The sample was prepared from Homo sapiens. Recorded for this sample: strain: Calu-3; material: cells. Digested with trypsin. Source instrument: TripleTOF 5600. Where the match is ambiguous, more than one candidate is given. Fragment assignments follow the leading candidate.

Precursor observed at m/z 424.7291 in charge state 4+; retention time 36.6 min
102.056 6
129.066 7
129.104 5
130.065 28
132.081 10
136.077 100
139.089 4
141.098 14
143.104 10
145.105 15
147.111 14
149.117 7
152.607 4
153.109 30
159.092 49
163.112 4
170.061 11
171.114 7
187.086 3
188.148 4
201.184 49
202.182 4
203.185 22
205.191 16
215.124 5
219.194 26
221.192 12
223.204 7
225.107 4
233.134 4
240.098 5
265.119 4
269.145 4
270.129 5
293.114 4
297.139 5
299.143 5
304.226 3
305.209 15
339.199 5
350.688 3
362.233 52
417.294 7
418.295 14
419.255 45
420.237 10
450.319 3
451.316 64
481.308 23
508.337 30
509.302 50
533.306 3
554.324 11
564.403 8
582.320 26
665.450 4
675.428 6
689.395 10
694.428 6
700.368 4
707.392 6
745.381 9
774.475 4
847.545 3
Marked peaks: 451.316: y1 +K[iTRAQ8plex], 508.337: y2 +G, 694.428: y3 +W, 419.255: b1 +[iTRAQ8plex]-N, 582.320: b2 +Y, 745.381: b3 +Y, 339.199: y3-NH3²⁺, 554.324: a2, 102.056: Imm-E, 136.077: Imm-Y, 159.092: Imm-W
Likeliest peptide: [iTRAQ8plex]-NYYEQWGK[iTRAQ8plex] - firm, 99%
Mods: an iTRAQ 8-plex tag on the N-terminus and an iTRAQ 8-plex tag on K8 | Elemental formula: C65[13C]14H114N18[15N]2O21 | Calculated mass: 1694.8878 Da | Mass error: -0.3 ppm | Intensity explained: 37% | Bonds covered: 6 of 7 | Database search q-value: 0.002 | Protein's organism: Homo sapiens | Measured neutral mass: 1694.887 Da | Order taken from the database: E4-Q5